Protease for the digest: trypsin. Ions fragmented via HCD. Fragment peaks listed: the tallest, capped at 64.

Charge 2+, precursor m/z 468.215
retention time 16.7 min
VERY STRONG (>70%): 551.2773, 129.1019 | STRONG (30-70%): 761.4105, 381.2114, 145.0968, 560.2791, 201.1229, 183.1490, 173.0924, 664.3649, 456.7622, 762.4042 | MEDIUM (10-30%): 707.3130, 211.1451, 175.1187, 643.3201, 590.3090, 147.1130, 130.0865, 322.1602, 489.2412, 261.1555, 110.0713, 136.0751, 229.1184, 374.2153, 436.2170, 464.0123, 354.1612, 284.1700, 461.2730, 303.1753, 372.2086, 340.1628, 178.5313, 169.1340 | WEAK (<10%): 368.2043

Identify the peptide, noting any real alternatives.
DLM[Oxidation]ADAQR [99%]

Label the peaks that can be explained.
560.2791 = y5 | 201.1229 = a2 | 707.3130 = y6 | 175.1187 = y1 | 643.3201 = y6-64 | 322.1602 = y6-64^2 | 489.2412 = y4 | 229.1184 = b2 | 374.2153 = y3 | 436.2170 = precursor-64^2 | 354.1612 = y6^2 | 303.1753 = y2